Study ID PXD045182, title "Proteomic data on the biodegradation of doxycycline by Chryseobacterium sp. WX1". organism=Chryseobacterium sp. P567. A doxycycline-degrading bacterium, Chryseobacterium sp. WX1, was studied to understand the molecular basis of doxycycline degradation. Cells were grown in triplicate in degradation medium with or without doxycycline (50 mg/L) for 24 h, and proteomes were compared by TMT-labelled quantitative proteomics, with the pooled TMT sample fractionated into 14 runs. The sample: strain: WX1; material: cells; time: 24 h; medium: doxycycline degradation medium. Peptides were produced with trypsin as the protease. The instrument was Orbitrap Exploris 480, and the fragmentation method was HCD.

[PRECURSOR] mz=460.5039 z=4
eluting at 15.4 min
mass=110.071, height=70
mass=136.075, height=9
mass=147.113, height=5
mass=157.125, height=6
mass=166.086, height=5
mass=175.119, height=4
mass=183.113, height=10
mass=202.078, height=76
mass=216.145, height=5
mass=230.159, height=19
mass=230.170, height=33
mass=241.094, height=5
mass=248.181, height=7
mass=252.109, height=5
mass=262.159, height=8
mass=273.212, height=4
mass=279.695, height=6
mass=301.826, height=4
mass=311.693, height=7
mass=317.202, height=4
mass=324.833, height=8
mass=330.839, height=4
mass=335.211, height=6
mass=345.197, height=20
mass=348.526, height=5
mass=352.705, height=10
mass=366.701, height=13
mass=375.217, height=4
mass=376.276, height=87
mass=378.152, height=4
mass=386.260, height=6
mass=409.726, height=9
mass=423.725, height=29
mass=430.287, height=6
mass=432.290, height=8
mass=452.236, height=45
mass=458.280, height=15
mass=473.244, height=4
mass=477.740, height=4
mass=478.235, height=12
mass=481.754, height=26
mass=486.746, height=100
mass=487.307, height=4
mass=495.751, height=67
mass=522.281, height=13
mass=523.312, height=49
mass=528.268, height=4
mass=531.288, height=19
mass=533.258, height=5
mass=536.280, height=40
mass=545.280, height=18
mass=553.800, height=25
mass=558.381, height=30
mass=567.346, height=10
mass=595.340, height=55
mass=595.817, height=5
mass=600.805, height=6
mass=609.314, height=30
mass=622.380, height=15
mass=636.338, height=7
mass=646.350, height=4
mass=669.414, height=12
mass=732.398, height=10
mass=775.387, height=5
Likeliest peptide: (+229.16)-DLHHNGSVQVM(+15.99)K(+229.16) [0.99]
Theoretical neutral mass: 1837.9874 Da
Explained intensity: 70%
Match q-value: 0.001
Precursor neutral mass: 1837.986 Da
Peak identities: 110.071 (imm. H); 230.159 (y2-CH4SO^2); 230.170 (intact tag); 252.109 (internal-HN); 262.159 (y2^2); 279.695 (y3-CH4SO^2); 301.826 (b6^3); 311.693 (y3^2); 317.202 (a1); 330.839 (b7^3); 345.197 (b1); 366.701 (b4^2); 376.276 (y1); 423.725 (b5^2); 430.287 (a2); 452.236 (b6^2); 458.280 (b2); 486.746 (b7-H2O^2); 495.751 (b7^2); 523.312 (y2); 536.280 (b8-H2O^2); 545.280 (b8^2); 558.381 (y3-CH4SO); 567.346 (a3); 595.340 (b3); 600.805 (b9-NH3^2); 609.314 (b9^2); 622.380 (y3); 732.398 (b4)